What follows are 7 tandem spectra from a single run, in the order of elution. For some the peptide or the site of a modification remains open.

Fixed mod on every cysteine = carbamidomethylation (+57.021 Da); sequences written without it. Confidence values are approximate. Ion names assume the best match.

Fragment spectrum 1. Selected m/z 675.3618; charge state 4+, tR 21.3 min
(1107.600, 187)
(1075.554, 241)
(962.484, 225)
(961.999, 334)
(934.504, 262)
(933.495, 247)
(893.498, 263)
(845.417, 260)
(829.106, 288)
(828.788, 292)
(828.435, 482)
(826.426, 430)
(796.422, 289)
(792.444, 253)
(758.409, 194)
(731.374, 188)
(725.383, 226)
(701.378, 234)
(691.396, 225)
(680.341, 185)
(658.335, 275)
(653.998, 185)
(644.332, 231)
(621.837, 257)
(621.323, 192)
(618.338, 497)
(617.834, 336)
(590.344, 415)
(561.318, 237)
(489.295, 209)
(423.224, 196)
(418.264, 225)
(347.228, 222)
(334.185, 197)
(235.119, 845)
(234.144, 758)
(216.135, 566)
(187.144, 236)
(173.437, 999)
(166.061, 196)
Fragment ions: 234.144 -> y2 +SK, 347.228 -> y3 +I, 418.264 -> y4 +A, 489.295 -> y5 +A, 590.344 -> y6 +T, 691.396 -> y7 +T, 792.444 -> y8 +T, 893.498 -> y9 +T, 826.426 -> y16^2+, 933.495 -> y18^2+ +TI, 961.999 -> y19^2+ +G, 1075.554 -> y21^2+ +NI, 828.435 -> y24^3+ +PHV, 216.135 -> b2 +SK, 934.504 -> b9, 235.119 -> internal PH, 334.185 -> internal PHV, 618.338 -> internal PHVNIG
Suggested sequence: SKPHVNIGTIGHVDHGK[+27.9949]TTTTAAISK, medium
Neutral mass: 2697.418 Da

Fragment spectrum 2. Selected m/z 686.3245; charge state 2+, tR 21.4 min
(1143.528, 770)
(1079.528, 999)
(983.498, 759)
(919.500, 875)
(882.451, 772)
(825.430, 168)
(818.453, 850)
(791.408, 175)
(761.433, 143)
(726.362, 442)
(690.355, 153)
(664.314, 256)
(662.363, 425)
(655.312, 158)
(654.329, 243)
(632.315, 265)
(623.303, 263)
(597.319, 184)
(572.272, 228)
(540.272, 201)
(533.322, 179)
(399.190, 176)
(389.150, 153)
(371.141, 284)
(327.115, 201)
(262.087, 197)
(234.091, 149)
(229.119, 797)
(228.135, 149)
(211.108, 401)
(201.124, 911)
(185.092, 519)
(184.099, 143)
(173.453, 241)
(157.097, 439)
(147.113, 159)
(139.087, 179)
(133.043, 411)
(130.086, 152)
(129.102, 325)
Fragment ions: 147.113 -> y1 +K, 597.319 -> y4 +M[+15.9949]FR, 726.362 -> y5 +E, 825.430 -> y6 +V, 882.451 -> y7 +G, 983.498 -> y8 +T, 1143.528 -> y9 +C, 572.272 -> y9^2+, 229.119 -> b2 +[+26.0157]-TT, 389.150 -> b3 +C, 129.102 -> y1-18, 130.086 -> y1-17, 533.322 -> y4-64, 662.363 -> y5-64, 761.433 -> y6-64, 818.453 -> y7-64, 919.500 -> y8-64, 1079.528 -> y9-64, 540.272 -> y9-64^2+, 211.108 -> b2-18, 371.141 -> b3-18, 201.124 -> a2, 654.329 -> precursor-64^2+, 157.097 -> internal GV, 234.091 -> internal TC-28, 262.087 -> internal TC, 133.043 -> imm C(cam)
Suggested sequence: [+26.0157]-TTCTGVEM[+15.9949]FRK, fairly high
Mods: an acetaldehyde adduct on the N-terminus and oxidation on M8
Mass error: +1.6 ppm
Matched intensity: 80%
Species: Fusobacterium nucleatum
Neutral mass: 1370.634 Da
Stretches of unproven order: T1-T2, M8-R10

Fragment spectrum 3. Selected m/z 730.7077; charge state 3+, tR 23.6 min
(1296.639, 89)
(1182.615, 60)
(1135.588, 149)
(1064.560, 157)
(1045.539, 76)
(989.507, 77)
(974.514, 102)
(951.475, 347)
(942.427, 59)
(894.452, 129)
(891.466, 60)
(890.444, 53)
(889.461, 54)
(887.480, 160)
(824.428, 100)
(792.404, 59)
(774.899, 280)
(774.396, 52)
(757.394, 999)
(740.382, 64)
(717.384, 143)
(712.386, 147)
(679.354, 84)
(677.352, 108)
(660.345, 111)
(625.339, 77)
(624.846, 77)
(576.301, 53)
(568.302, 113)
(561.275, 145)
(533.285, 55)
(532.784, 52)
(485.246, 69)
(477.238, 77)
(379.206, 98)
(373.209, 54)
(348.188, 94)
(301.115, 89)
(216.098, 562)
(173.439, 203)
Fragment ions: 561.275 -> y6, 660.345 -> y7 +V, 757.394 -> y8 +P, 379.206 -> y8^2+, 894.452 -> y9 +H, 951.475 -> y10 +G, 1064.560 -> y11 +L, 532.784 -> y11^2+, 1135.588 -> y12 +A, 568.302 -> y12^2+, 624.846 -> y13^2+ +I, 717.384 -> y16^2+ +GGA, 774.396 -> y17^2+ +N, 942.427 -> b9, 216.098 -> internal TN, 533.285 -> y11^2+ M+1
Suggested sequence: [+43.0058]-ERTNVNGGAIALGHPVGASGNR, very low
Neutral mass: 2189.101 Da

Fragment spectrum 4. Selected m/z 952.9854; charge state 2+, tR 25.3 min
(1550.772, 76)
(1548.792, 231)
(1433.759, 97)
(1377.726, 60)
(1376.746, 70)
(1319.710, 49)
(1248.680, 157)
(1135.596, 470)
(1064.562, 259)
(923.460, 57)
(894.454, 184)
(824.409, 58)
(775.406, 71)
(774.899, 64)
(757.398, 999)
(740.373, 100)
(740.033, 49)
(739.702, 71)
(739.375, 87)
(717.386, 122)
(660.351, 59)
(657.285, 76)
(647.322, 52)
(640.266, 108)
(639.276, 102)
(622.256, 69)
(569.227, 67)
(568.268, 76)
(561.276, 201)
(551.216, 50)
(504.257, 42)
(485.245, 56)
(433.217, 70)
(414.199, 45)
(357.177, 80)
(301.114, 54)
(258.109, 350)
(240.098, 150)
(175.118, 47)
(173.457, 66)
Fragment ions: 175.118 -> y1 +R, 433.217 -> y4 +SGN, 504.257 -> y5 +A, 561.276 -> y6 +G, 660.351 -> y7 +V, 757.398 -> y8 +P, 894.454 -> y9 +H, 1064.562 -> y11 +LG, 1135.596 -> y12 +A, 1248.680 -> y13 +I, 1319.710 -> y14 +A, 1376.746 -> y15 +G, 1433.759 -> y16 +G, 717.386 -> y16^2+, 657.285 -> b7, 739.375 -> y8-18, 740.373 -> y8-17, 569.227 -> b6-17, 639.276 -> b7-18, 640.266 -> b7-17
Suggested sequence: [+43.0058]-TNVNGGAIALGHPVGASGNR, medium
Neutral mass: 1903.956 Da

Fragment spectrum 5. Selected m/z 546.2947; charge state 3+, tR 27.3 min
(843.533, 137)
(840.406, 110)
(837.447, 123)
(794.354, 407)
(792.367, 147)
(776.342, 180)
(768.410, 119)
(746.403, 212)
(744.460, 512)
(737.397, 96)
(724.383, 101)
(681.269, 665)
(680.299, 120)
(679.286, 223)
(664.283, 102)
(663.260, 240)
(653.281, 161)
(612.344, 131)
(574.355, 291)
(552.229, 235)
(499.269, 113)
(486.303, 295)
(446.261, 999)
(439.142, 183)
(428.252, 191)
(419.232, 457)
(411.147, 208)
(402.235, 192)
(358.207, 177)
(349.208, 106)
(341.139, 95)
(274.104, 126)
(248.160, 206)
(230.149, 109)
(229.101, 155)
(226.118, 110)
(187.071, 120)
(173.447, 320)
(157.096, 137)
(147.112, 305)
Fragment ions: 147.112 -> y1 +K, 248.160 -> y2 +T, 349.208 -> y3 +T, 446.261 -> y4 +P, 574.355 -> y5 +K, 744.460 -> y7 +GI, 843.533 -> y8 +V, 157.096 -> b2 +VG, 439.142 -> b4 +EE[+23.9581], 552.229 -> b5 +I, 681.269 -> b6 +E, 794.354 -> b7 +I, 230.149 -> y2-18, 428.252 -> y4-18, 663.260 -> b6-18, 776.342 -> b7-18, 411.147 -> a4, 187.071 -> internal GE
Suggested sequence: VGEEIEIVGIKPTTK, carrying an aluminium ion in place of three protons (+23.958 Da) at an undetermined site, fairly high
Species: Fusobacterium nucleatum
Neutral mass: 1635.862 Da

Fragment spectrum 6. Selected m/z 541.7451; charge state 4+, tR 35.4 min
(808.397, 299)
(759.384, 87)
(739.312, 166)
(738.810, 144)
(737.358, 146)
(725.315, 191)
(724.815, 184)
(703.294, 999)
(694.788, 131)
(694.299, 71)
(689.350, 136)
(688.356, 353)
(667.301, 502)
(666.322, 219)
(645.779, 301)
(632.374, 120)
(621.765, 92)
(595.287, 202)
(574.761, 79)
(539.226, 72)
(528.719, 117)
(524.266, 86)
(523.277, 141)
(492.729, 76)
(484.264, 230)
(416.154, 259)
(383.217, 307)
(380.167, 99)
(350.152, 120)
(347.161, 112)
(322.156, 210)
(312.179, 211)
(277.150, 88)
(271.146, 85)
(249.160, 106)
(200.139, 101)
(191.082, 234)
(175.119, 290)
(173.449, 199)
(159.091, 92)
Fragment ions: 175.119 -> y1 +R, 312.179 -> y2 +H, 383.217 -> y3 +A, 484.264 -> y4 +T, 271.146 -> y5^2+ +G, 688.356 -> y6 +F, 350.152 -> b2 +YW, 523.277 -> y5-18, 322.156 -> a2, 159.091 -> imm W
Suggested sequence: YWASLGDVFVNDAFGTAHR, carrying a calcium ion in place of two protons (+37.947 Da) at an undetermined site, low
Neutral mass: 2162.951 Da

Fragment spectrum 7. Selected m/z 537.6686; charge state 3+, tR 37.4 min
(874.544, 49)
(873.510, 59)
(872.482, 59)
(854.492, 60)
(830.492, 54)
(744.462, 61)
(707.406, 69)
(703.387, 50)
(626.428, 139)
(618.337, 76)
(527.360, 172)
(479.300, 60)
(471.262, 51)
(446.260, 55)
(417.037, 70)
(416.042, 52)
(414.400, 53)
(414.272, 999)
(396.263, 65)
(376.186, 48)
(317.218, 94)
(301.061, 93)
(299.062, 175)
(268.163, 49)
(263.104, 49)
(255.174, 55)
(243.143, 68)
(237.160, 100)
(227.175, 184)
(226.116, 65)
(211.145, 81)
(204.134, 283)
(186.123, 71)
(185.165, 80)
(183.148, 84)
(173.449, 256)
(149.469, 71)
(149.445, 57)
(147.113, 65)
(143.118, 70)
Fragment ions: 147.113 -> y1 +K, 204.134 -> y2 +G, 317.218 -> y3 +L, 414.272 -> y4 +P, 527.360 -> y5 +I, 626.428 -> y6 +V, 255.174 -> b2 +[+42.0106]-LV, 872.482 -> b7, 186.123 -> y2-18, 396.263 -> y4-18, 237.160 -> b2-18, 479.300 -> b4-18, 707.406 -> b6-18, 854.492 -> b7-18, 227.175 -> a2, 183.148 -> internal IP-28, 211.145 -> internal IP, 263.104 -> internal DF, 376.186 -> internal IDF
Suggested sequence: [+42.0106]-LVNKIDFLVIPLGK, fairly high
Mods: acetylation on the N-terminus
Elemental formula: C78H131N17O19
Mass error: +2.0 ppm
Matched intensity: 63%
Species: Fusobacterium nucleatum
Neutral mass: 1609.984 Da
Stretches of unproven order: L1-V2, N3-F7

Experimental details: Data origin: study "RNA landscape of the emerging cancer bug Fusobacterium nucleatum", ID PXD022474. Origin (species): Fusobacterium nucleatum subsp. nucleatum ATCC 23726. Sample conditions: strain: ATCC 23726. The enzyme used for digestion was trypsin. The mass spectrometer used was Orbitrap Fusion, with HCD as the fragmentation method.